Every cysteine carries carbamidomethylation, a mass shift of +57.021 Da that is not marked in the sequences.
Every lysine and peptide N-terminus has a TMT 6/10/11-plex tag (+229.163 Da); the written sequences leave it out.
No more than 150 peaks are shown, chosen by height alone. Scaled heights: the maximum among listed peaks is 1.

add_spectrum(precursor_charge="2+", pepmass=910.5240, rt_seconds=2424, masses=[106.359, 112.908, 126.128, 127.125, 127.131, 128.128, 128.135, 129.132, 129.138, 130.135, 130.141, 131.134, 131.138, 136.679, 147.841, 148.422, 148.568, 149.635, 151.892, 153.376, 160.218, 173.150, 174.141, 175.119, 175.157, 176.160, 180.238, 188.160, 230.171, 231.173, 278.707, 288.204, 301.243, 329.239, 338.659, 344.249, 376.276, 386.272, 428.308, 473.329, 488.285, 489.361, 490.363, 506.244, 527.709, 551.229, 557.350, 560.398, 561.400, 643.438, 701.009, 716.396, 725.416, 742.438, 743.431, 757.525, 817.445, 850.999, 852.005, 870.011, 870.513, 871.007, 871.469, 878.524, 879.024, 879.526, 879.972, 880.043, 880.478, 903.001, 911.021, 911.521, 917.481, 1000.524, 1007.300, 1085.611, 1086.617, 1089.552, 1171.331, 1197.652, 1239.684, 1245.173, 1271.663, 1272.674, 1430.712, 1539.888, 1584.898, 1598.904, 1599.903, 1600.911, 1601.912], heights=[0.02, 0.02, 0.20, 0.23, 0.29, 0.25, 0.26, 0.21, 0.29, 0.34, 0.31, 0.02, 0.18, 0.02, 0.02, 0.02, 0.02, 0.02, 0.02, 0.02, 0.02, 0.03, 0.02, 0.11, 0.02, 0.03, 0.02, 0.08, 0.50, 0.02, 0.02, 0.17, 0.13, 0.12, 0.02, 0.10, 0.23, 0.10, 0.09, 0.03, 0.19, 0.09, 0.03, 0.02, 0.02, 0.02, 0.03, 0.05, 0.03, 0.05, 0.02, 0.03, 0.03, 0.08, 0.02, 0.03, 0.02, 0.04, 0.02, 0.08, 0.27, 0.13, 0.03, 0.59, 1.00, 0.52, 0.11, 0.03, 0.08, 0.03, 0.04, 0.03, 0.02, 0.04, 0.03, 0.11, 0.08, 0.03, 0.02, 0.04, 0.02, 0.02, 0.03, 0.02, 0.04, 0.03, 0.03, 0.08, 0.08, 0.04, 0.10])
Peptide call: RQVEEEIM(+15.99)ALK
ID confidence: 0.90
Calculated mass: 1819.0279 Da
Share of listed intensity explained: 64%
Bond coverage: 6 of 10
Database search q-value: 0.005
Taxon: Mus musculus
Neutral mass: 1819.033 Da
Order not shown by the fragments: Q2-E4, I7-M8
Explained peaks: 879.024 (p-CH4SO^2+i) | 878.524 (p-CH4SO^2) | 879.526 (p-CH4SO^2+2i) | 230.171 (cleaved tag) | 130.135 (tag reporter) | 130.141 (tag reporter) | 127.131 (tag reporter) | 129.138 (tag reporter) | 128.135 (tag reporter) | 128.128 (tag reporter) | 376.276 (y1) | 127.125 (tag reporter) | 129.132 (tag reporter) | 126.128 (tag reporter) | 131.138 (tag reporter) | 386.272 (b1) | 489.361 (y2) | 742.438 (b4) | 643.438 (y4-CH4SO) | 560.398 (y3) | 1000.524 (b6) | 561.400 (y3+i) | 490.363 (y2+i) | 725.416 (b4-NH3) | 231.173 (cleaved tag+i) | 131.134 (tag reporter)

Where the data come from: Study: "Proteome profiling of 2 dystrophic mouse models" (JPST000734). Biological source: Mus musculus. Experimental condition: strain: C57BL/6 background; material: tibialis anterior muscle; health: mixed: healthy and Duchenne muscular dystrophy models; time: 80 weeks of age; multiplexed genotypes: wild type, mdx, mdx52 (3 mice each); fraction: IEF fraction 72. Protease used: trypsin. Note that the data were acquired on Q Exactive with HCD fragmentation.